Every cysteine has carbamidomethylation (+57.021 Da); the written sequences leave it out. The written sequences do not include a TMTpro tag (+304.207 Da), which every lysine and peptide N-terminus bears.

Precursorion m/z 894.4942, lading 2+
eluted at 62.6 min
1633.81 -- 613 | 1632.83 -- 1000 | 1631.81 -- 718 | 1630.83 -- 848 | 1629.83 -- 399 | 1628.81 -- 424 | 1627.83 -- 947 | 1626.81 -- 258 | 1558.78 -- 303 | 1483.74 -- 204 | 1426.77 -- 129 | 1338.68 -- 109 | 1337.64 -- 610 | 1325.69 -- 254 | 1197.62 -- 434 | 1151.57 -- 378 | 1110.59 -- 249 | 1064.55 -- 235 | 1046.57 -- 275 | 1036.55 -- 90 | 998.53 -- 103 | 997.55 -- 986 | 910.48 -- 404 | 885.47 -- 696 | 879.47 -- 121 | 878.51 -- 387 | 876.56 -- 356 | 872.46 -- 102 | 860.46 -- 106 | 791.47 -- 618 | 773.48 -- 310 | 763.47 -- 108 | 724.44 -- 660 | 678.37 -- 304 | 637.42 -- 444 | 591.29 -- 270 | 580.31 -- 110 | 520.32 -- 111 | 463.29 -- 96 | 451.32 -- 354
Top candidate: GTGASISWSGEK
Probability: 99%
Elemental formula: C66[13C]14H128N16[15N]4O25
Calculated mass: 1786.9711 Da
Precursor error: +1.6 ppm
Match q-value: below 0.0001
Organism: Streptomyces formicae
Stretches of unproven order: none
Peak assignments:
451.32 y1 +K
580.31 y2 +E
637.42 y3 +G
724.44 y4 +S
910.48 y5 +W
997.55 y6 +S
1110.59 y7 +I
1197.62 y8 +S
1325.69 y10 +GA
1426.77 y11 +T
463.29 b2 +GT
520.32 b3 +G
591.29 b4 +A
678.37 b5 +S
791.47 b6 +I
878.51 b7 +S
1064.55 b8 +W
1151.57 b9 +S
1337.64 b11 +GE
773.48 b6-H2O
860.46 b7-H2O
1046.57 b8-H2O
763.47 a6
1036.55 a8
885.47 prec-H2O++
879.47 b7 isotope
998.53 y6 isotope
1338.68 b11 isotope

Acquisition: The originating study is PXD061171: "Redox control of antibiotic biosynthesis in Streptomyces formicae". The sample was taken from Streptomyces formicae. Conditions of this sample: material: whole-cell biomass; medium: SFM agar; time: 5 days growth. enzyme=trypsin. The measurements used Orbitrap Eclipse as the mass spectrometer and CID for fragmentation. Expect fragment mass errors of up to 0.5 m/z.